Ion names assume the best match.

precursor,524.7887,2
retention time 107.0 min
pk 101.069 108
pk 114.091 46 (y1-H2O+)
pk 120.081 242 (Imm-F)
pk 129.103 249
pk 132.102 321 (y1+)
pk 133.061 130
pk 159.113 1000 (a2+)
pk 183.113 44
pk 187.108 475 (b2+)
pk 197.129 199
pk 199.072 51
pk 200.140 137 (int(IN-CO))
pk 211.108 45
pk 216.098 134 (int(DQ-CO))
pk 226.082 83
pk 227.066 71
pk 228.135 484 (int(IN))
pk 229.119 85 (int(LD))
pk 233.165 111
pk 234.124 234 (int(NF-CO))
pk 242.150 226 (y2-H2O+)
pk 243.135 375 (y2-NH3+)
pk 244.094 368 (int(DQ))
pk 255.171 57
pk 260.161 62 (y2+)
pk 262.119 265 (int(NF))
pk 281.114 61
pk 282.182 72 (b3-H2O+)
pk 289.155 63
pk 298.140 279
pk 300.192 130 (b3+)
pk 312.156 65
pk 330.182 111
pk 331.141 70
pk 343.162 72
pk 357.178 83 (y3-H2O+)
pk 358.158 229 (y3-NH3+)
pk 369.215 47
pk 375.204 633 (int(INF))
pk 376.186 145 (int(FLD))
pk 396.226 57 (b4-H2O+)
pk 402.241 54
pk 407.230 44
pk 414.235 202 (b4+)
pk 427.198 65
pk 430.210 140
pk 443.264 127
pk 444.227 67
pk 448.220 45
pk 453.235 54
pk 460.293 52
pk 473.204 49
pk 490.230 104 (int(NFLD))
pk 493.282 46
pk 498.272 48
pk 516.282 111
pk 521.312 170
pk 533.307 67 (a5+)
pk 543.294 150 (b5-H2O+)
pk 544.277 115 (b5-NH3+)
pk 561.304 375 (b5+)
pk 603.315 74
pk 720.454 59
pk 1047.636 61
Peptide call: SVINFLDQL [99%]
Modified residues: none; Formula: C48H77N11O15; Theoretical neutral mass: 1047.5601 Da; Error: +2.7 ppm; Intensity explained: 68%; Backbone bonds with an ion: 6 of 8; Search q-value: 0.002

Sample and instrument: Derived from Homo sapiens. Sample preparation did not include digestion with a protease. Instrument of acquisition: Orbitrap Fusion.